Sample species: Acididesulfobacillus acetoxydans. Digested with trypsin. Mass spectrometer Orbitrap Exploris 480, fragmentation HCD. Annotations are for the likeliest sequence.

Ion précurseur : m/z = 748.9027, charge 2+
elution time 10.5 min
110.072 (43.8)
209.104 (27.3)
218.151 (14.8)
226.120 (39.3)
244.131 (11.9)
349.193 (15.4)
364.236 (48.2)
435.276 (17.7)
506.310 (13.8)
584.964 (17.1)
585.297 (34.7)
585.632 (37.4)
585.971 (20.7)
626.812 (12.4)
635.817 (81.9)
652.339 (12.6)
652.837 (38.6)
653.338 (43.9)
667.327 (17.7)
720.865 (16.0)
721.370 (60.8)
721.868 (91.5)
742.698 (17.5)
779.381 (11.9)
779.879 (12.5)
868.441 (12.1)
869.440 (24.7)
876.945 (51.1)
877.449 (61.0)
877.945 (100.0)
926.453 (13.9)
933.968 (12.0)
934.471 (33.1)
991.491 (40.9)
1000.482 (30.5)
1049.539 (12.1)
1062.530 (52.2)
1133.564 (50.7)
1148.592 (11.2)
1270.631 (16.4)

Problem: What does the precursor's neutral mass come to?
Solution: Evaluating 2 × (m/z − 1.00728) gives 1495.791 Da.

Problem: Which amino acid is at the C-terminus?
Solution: Lysine (K)

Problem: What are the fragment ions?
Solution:
mz,ion
110.07,immonium H
218.15,y2
349.19,y3
364.24,b3
435.28,b4
506.31,b5
626.81,y13-18(2+)
635.82,y13(2+)
934.47,y9
991.49,y10
1049.54,b11
1062.53,y11
1133.56,y12
1270.63,y13

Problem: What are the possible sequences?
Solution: IIHAAGAETGQVMAK, very strong, 99%

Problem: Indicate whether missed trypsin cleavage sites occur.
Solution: Zero.

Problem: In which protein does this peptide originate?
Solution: Aminodeoxyfutalosine synthase (mqnE, A0A8S0WGB4), residues 326 to 340.

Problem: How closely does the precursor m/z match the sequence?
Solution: The mass error is +6.1 ppm, as the calculated m/z is 748.8981.

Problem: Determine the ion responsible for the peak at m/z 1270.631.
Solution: Ion: y13. m/z: 1270.631. Corresponds to the last 13 residues (HAAGAETGQVMAK), charge 1+.